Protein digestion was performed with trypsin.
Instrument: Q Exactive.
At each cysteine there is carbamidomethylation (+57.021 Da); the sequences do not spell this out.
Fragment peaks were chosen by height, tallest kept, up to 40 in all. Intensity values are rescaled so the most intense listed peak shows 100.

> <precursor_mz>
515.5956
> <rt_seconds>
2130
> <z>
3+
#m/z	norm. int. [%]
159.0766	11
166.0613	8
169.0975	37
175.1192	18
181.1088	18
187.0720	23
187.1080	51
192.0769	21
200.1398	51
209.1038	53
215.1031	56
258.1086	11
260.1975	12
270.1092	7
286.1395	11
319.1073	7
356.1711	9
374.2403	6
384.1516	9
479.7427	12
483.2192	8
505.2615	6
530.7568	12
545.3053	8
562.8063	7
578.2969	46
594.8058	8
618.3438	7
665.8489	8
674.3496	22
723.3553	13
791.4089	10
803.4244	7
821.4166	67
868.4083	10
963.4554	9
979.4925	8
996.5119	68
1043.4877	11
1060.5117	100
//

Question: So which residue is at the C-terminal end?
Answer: Lysine [K].

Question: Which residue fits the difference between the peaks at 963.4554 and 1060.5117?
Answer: Measured gap 97.0563 versus residue mass 97.0528: a match to proline (P).

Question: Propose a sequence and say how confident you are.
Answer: VDAAKPGDNVGM(ox)NIK
How sure: high, 99%
Other candidates: -

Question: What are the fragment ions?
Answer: 1060.5117 y10+, 996.5119 y10-CH4SO+, 215.1031 b2+, 187.1080 a2+, 200.1398 int. AK, 578.2969 y5+, 187.0720 int. DA, 723.3553 y14++, 530.7568 y10++, 260.1975 y2+, 286.1395 b3+, 159.0766 int. DA-CO, 258.1086 int. DAA, 1043.4877 y10-NH3+, 791.4089 y7+, 868.4083 b9+, 963.4554 y9+, 384.1516 int. PGDN, 594.8058 y11++, 665.8489 y13++, 483.2192 int. PGDNV, 270.1092 int. PGD, 562.8063 y11-CH4SO++, 319.1073 int. GM(ox)N, 374.2403 y3+

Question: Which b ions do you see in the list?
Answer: b2, b3 and b9.

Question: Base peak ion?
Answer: The m/z 1060.5117 peak is y10+, meaning the last 10 residues (PGDNVGMNIK), charge 1+.

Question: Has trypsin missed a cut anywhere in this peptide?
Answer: No, none.